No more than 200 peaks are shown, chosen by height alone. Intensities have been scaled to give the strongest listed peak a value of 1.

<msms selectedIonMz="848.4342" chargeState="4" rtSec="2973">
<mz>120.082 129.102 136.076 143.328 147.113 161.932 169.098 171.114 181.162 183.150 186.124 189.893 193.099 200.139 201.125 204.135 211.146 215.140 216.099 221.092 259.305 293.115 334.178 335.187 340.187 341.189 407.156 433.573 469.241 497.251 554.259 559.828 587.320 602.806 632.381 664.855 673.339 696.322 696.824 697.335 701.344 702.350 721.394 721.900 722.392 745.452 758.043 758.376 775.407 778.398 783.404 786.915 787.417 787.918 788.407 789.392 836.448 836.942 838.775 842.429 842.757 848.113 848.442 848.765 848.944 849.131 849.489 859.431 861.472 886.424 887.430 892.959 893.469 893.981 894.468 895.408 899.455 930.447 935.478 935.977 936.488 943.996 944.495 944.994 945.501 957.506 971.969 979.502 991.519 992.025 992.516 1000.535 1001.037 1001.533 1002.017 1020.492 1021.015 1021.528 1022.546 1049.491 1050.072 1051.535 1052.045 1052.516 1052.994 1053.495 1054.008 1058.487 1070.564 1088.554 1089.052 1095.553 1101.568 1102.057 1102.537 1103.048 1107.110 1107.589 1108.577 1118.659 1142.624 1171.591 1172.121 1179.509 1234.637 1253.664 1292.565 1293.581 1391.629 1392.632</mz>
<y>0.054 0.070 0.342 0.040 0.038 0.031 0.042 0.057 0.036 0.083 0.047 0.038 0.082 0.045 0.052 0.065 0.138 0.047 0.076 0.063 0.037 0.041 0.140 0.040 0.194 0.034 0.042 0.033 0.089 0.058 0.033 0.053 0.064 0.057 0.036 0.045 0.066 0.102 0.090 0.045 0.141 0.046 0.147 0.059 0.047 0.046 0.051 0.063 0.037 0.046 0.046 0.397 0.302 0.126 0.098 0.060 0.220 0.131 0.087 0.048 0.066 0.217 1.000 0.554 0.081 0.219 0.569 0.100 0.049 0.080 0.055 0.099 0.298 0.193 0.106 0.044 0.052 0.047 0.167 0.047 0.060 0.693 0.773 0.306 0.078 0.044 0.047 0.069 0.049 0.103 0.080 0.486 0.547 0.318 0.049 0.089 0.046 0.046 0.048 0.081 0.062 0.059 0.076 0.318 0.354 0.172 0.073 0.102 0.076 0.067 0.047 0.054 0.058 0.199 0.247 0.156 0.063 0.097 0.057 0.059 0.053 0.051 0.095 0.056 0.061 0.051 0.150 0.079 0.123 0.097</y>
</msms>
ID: IGYYGFGQYENVITNVMLERLAASNGPTQGK [90%]
Modified residues: none
Formula: C151H232N40O47S
Explained intensity: 45%
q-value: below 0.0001
Residues whose order the peaks leave open: I1-G2, Y4-G5, F6-Q8, E10-N11, E19-A22, A23-N25, G26-Q29
Explained peaks:
imm. F: 120.082
y1-H2O: 129.102
imm. Y: 136.076
y1: 147.113
b2: 171.114
y2-H2O: 186.124
int. GY-CO: 193.099
y2: 204.135
int. IT: 215.140
int. TN: 216.099
int. GY: 221.092
int. YE: 293.115
b3: 334.178
int. YEN: 407.156
b5: 554.259
y6: 587.320
y13++: 664.855
y14++: 721.394
y14++ iso1: 721.900
y15-NH3++: 778.398
y15++: 786.915
y15++ iso1: 787.417
y15++ iso2: 787.918
y16++: 836.448
y9: 859.431
b8: 886.424
b8 iso1: 887.430
y17++: 893.469
y18-NH3++: 935.478
y18-NH3++ iso1: 935.977
y18++: 943.996
y18++ iso1: 944.495
y18++ iso2: 944.994
y18++ iso3: 945.501
y19-H2O++: 991.519
y19-NH3++: 992.025
y19++: 1000.535
y19++ iso1: 1001.037
y19++ iso2: 1001.533
b9: 1049.491
y20++: 1050.072
b11: 1292.565
b12: 1391.629
b12 iso1: 1392.632

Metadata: Sample source (organism): Desulfofundulus sp. TPOSR. Protein digestion was performed with trypsin. Instrument = Orbitrap Exploris 480; fragmentation = HCD.